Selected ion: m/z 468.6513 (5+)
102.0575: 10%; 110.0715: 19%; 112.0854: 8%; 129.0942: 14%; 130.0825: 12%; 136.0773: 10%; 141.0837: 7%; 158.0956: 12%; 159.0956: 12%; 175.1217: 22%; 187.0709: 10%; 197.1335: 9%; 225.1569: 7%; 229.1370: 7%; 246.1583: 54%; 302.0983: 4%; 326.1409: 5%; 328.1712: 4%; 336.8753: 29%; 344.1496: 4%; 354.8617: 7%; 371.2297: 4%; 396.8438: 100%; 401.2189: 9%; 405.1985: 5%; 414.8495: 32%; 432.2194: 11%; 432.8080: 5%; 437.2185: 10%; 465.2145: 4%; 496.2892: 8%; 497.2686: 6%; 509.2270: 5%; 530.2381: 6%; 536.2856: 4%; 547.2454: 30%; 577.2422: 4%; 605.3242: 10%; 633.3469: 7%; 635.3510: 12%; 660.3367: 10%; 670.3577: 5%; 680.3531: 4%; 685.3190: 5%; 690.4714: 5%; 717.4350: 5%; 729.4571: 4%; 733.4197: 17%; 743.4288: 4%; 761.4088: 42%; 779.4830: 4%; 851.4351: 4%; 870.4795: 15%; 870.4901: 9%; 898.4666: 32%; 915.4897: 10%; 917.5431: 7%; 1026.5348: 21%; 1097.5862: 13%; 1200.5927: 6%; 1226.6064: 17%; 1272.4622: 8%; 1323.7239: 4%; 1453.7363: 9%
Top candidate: RLPEHGAHQAEINLLIDADAR - 99%
PTMs: none | Cleavages seen: 13 of 20 | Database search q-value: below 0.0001 | Source protein: 3-oxoacyl-(Acyl-carrier-protein) synthase (Cgl0836, Q8NS46) | Protein's organism: Corynebacterium glutamicum | Neutral mass: 2338.220 Da | Residues the ladder does not order: R1-E4, G6-A7, A10-E11, A18-D19
Peak labels:
175.1217,y1
246.1583,y2
432.2194,y4
547.2454,y5
660.3367,y6
496.2892,b4
633.3469,b5
761.4088,b7
898.4666,b8
1026.5348,b9
1226.6064,b11
670.3577,b12^2
1453.7363,b13
344.1496,y3-NH3
870.4795,a8
302.0983,internal DAD
110.0715,imm. H

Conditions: The material is from Corynebacterium glutamicum ATCC 13032. Sample conditions: strain: ATCC 13032; genotype: wild type; material: cells; medium: glucose minimal medium; time: late exponential phase; treatment: regular iron; dose: 36 µM iron. Cleaved with trypsin. Instrument: TripleTOF 6600.